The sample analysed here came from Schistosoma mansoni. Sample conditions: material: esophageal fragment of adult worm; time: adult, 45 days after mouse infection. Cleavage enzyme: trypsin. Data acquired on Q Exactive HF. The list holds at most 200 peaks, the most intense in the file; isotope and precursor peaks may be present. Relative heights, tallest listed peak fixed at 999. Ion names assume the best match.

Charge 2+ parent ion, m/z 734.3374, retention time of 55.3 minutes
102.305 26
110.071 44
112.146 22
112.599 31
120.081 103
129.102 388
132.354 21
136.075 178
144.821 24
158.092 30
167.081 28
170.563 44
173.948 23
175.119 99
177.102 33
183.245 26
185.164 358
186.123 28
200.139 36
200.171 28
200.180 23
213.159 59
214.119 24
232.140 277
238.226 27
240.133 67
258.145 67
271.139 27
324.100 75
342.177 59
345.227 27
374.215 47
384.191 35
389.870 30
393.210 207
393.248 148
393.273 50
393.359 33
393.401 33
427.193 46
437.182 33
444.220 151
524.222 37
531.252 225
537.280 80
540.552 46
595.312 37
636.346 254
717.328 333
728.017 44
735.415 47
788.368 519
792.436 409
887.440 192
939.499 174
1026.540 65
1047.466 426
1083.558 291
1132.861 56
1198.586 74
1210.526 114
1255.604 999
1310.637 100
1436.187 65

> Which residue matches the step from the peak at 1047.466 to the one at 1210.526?
It works out to 163.060, which fits tyrosine (Y) (residue mass 163.063).

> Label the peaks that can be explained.
175.119,y1+ +R
232.140,y2+ +G
444.220,y4+ +PD
531.252,y5+ +S
717.328,y6+ +W
788.368,y7+ +A
887.440,y8+ +V
1047.466,y9+ +C(cam)
1210.526,y10+ +Y
258.145,b3+ +GSI
158.092,y1-NH3+
427.193,y4-NH3+
240.133,b3-H2O+
437.182,internal IYC(cam)
136.075,imm. Y

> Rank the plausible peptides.
GSIYC(cam)VAWSPDGR (99%)